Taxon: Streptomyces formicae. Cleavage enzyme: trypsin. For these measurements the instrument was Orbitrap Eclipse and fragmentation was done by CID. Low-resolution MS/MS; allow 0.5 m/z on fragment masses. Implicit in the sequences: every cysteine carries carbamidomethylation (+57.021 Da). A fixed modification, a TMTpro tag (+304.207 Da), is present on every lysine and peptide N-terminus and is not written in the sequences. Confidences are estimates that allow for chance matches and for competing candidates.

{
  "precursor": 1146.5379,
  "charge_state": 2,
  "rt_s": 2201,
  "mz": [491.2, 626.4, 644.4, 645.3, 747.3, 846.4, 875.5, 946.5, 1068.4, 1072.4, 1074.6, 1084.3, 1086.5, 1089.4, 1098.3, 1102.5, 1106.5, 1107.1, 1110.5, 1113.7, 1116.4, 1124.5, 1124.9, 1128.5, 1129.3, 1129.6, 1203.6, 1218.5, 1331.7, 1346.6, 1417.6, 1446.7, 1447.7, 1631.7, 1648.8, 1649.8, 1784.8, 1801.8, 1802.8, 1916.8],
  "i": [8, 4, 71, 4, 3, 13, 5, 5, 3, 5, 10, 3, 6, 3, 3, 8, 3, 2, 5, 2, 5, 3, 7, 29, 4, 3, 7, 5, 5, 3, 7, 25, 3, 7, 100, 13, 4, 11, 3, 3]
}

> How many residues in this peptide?
18 residues long.

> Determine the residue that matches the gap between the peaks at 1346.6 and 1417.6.
Measured gap 71.0 versus residue mass 71.0: a match to alanine (A).

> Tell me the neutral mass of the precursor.
Multiplying (m/z − 1.00728) by 2 gives a neutral mass of 2291.061 Da.

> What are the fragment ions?
y6 = 644.4; y8 = 846.4; y10 = 1089.4; y11 = 1218.5; y12 = 1346.6; y13 = 1417.6; y16 = 1801.8; y17 = 1916.8; b2 = 491.2; b4 = 747.3; b5 = 875.5; b6 = 946.5; b7 = 1074.6; b8 = 1203.6; b9 = 1331.7; b10 = 1446.7; b12 = 1648.8; y6-H2O = 626.4; y16-NH3 = 1784.8; b12-NH3 = 1631.7; y6 M+1 = 645.3; b10 M+1 = 1447.7; b12 M+1 = 1649.8; y16 M+1 = 1802.8

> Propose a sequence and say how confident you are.
- ADQQQAQEQDSDPSVDAR	99%